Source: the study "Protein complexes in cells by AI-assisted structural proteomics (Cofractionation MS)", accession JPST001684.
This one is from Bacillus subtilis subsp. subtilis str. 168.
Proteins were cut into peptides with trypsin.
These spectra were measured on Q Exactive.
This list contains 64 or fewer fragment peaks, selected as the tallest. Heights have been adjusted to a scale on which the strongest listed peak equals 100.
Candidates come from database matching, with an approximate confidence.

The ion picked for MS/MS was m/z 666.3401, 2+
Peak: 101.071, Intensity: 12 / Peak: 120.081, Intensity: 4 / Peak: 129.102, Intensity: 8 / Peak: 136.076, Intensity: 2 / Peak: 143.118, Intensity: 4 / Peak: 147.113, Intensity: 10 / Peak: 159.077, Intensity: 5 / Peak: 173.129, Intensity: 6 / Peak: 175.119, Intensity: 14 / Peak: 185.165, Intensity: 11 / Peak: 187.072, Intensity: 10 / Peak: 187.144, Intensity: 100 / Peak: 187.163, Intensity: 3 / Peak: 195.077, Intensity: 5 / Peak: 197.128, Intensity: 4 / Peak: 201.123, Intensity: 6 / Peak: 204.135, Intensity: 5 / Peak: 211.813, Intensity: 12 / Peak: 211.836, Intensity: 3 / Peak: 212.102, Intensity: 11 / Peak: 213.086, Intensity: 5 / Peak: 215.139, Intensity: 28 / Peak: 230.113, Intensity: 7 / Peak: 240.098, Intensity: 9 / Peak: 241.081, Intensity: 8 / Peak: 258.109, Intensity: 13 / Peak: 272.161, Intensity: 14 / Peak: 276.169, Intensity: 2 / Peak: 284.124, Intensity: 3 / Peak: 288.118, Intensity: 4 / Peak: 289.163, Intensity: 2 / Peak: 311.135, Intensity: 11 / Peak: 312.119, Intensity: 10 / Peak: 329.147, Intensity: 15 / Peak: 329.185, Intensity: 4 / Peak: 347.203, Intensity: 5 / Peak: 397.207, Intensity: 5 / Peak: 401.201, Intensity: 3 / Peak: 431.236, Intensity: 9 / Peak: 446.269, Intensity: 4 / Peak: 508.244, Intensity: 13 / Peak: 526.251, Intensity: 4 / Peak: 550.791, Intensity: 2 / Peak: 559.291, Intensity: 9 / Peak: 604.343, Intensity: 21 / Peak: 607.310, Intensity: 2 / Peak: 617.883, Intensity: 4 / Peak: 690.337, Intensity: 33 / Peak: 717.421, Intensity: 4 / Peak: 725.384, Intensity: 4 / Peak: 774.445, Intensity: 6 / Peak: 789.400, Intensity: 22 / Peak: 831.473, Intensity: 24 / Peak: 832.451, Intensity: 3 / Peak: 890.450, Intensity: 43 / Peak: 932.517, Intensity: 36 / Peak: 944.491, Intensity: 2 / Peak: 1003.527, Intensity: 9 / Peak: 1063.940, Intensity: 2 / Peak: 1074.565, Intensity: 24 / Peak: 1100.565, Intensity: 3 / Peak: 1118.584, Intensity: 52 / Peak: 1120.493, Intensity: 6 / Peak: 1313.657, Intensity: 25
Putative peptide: QEALTVMQAANR
Reliability: 0.99
Molecular formula: C54H94N18O19S; Monoisotopic mass: 1330.6663 Da; Precursor mass error: -0.5 ppm; Bond coverage: 9 of 11; Protein: ATP-dependent helicase/deoxyribonuclease subunit B (addB, P23477); Protein positions: 309-320; Precursor neutral mass: 1330.666 Da; Order not fixed by the main ion series: Q1-E2
Identified fragments:
101.07,a1
175.12,y1
230.11,a2
240.10,b2-18
241.08,b2-17
258.11,b2
289.16,y2
311.14,b3-18
312.12,b3-17
329.15,b3
431.24,y4
526.25,b5-17
559.29,y5
690.34,y6
789.40,y7
890.45,y8
1003.53,y9
1074.57,y10